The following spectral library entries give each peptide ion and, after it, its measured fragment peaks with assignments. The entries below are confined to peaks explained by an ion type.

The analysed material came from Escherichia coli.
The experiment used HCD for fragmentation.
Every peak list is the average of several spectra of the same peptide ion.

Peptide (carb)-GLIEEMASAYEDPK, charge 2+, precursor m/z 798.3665
129.103 14 y1-H2O
130.087 5 y1-NH3
136.076 14 immonium Y
147.113 12 y1
186.124 12 a2
199.181 11 internal LI-CO
212.103 5 internal ASA-H2O
214.119 84 b2
215.141 18 internal IE-CO
226.156 12 y2-H2O
227.176 7 internal LI
230.114 6 internal ASA
243.135 24 internal IE
244.135 6 internal IE+i
244.166 100 y2
259.093 14 internal EE
299.208 23 a3
327.204 67 b3
356.219 6 internal LIE
359.196 12 y3
372.123 10 internal EEM-H2O
372.178 13 internal IEE
390.134 5 internal EEM
408.141 7 internal YED
456.246 33 b4
488.236 9 y4
585.289 36 b5
651.300 17 y5
716.327 9 b6
722.337 13 y6
809.369 30 y7
880.407 29 y8
1011.446 20 y9
1140.484 17 y10
1269.533 22 y11
ID confidence: 99%

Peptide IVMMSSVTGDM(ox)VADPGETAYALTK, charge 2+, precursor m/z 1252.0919
129.103 74 y1-H2O
136.077 27 immonium Y
147.114 28 y1
185.166 65 a2
213.162 55 b2
248.163 23 y2
274.105 20 internal TGD
344.204 22 b3
361.245 15 y3
432.290 14 y4
595.353 21 y5
631.298 12 b6-H2O
666.392 16 y6
730.371 17 b7-H2O
767.437 23 y7
896.474 17 y8
953.500 31 y9
1021.478 30 b10
1032.542 17 y10-H2O
1050.553 100 y10
1165.582 19 y11
1236.617 25 y12
ID confidence: 99%

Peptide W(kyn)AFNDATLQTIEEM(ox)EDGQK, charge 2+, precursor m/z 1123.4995
120.081 42 immonium F
147.113 19 y1
163.087 37 a1
262.119 51 b2
332.193 40 y3
377.146 26 internal FND
409.187 40 b3
447.222 22 y4
576.263 23 y5
621.229 22 b5-NH3
692.268 21 b6-NH3
709.292 16 b6
723.298 38 y6
788.342 13 y7-CH4SO
792.330 12 b7-H2O
793.319 23 b7-NH3
810.339 13 b7
852.339 42 y7
905.415 14 b8-H2O
906.403 12 b8-NH3
917.385 28 y8-CH4SO
923.433 12 b8
963.378 16 y8-H2O
981.382 100 y8
1030.466 17 y9-CH4SO
1094.467 48 y9
1131.516 38 y10-CH4SO
1259.573 23 y11-CH4SO
1305.565 15 y11-H2O
1306.550 39 y11-NH3
1323.577 68 y11
1372.666 20 y12-CH4SO
1436.654 51 y12
1473.705 16 y13-CH4SO
1537.708 38 y13
1608.757 15 y14
ID confidence: 99%